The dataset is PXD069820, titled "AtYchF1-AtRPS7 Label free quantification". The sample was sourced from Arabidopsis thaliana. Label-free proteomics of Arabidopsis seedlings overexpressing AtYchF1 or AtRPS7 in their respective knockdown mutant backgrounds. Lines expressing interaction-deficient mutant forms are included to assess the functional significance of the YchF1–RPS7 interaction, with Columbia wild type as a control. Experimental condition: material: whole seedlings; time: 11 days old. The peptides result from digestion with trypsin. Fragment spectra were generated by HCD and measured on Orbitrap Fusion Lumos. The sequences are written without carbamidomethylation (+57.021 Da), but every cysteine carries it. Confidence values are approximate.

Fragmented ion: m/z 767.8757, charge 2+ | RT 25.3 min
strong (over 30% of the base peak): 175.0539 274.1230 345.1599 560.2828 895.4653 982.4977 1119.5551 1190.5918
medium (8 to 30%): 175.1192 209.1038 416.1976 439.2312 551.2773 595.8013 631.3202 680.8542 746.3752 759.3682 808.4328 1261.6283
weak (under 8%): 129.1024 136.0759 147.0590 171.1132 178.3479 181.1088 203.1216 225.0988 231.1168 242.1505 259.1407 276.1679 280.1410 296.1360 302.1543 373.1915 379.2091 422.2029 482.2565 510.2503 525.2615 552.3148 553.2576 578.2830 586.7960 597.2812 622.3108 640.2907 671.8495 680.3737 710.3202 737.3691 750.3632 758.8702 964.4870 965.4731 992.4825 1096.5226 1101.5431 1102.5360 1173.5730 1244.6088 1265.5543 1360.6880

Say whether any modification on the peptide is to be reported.
Yes. To be listed: carbamylation on the N-terminus.

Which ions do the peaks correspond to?
175.1192 y1 +R, 276.1679 y2 +T, 439.2312 y3 +Y, 552.3148 y4 +I, 680.3737 y5 +Q, 808.4328 y6 +Q, 895.4653 y7 +S, 982.4977 y8 +S, 1119.5551 y9 +H, 560.2828 y9(2+), 1190.5918 y10 +A, 595.8013 y10(2+), 1261.6283 y11 +A, 631.3202 y11(2+), 1360.6880 y12 +V, 680.8542 y12(2+), 175.0539 b1 +(carb)-M, 274.1230 b2 +V, 345.1599 b3 +A, 416.1976 b4 +A, 553.2576 b5 +H, 640.2907 b6 +S, 1096.5226 b10, 259.1407 y2-17, 422.2029 y3-17, 964.4870 y8-18, 965.4731 y8-17, 1101.5431 y9-18, 1102.5360 y9-17, 551.2773 y9-18(2+), 1173.5730 y10-17, 586.7960 y10-18(2+), 1244.6088 y11-17, 622.3108 y11-18(2+), 671.8495 y12-18(2+), 147.0590 a1, 525.2615 a5, 758.8702 precursor-18(2+), 759.3682 precursor-17(2+), 171.1132 VA internal, 181.1088 AH-28 internal, 209.1038 AH internal, 225.0988 HS internal, 242.1505 QI internal, 280.1410 AAH internal, 296.1360 AHS internal, 379.2091 VAAH internal, 136.0759 imm. Y

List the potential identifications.
(carb)-MVAAHSSQQIYTR (confidence 90%)